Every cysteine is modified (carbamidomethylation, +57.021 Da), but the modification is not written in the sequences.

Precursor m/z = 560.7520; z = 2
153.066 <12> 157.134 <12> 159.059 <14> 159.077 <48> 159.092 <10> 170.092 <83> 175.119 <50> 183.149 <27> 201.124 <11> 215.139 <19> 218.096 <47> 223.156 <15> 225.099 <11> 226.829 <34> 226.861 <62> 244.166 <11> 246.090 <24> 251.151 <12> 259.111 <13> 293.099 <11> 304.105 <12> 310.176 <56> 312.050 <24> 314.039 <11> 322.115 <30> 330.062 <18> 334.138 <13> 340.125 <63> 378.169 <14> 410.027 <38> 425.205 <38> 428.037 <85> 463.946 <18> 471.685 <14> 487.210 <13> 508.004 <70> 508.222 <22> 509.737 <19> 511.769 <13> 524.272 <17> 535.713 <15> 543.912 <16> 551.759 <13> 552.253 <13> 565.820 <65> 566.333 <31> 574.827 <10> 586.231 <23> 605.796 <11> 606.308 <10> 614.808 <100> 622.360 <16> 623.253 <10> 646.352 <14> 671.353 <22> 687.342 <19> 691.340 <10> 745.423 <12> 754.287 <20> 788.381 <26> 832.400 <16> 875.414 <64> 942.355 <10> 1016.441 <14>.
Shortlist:
  NMSTYVDYK	99%
Mods: none | Calculated mass: 1119.4907 Da | Bond coverage: 6 of 8 | Neutral mass: 1119.489 Da
Peak assignments:
310.176	y_2+
425.205	y_3+
524.272	y_4+
687.342	y_5+
788.381	y_6+
875.414	y_7+
246.090	b_2+
218.096	a_2+

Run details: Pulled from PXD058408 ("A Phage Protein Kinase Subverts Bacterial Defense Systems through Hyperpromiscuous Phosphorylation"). Source organism: Escherichia coli. Experimental condition: material: cells. Cleaved with trypsin. The fragments were produced by HCD.